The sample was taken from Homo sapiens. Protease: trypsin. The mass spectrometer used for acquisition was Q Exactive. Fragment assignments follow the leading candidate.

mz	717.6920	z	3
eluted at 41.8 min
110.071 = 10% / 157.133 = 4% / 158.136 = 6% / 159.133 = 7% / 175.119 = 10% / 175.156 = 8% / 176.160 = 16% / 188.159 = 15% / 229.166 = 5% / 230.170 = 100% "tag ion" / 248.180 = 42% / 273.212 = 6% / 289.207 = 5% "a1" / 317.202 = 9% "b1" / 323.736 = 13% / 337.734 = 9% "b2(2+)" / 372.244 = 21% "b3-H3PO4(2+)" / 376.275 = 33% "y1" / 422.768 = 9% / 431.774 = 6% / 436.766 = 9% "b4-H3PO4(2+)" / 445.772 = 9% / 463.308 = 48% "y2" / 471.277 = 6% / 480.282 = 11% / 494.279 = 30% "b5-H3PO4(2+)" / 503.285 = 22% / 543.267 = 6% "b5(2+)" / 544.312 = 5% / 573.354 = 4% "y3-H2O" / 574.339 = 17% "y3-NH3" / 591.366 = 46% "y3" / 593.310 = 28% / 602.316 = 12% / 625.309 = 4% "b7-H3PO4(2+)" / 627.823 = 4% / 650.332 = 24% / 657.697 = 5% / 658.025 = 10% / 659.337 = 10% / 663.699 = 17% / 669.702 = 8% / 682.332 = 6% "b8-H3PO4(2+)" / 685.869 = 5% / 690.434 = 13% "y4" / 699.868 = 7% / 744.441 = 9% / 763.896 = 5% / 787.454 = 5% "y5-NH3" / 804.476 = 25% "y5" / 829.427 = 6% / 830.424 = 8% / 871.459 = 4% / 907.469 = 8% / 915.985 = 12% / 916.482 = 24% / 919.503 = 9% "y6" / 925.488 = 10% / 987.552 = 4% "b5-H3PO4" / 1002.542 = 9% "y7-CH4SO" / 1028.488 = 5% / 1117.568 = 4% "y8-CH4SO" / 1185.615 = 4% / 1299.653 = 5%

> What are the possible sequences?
{"(+229.16)-SK(+229.16)S(+79.97)EDM(+15.99)DNVQSK(+229.16)": "98%"}

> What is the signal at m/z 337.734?
mz=337.734; ion=b2(2+); description=the first 2 residues (SK), charge 2+

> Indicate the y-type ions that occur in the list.
y1, y2, y3, y4, y5 and y6.

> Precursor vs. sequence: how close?
Calculated m/z 717.6918 implies an error of +0.3 ppm.

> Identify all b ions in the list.
b1, b2 and b5.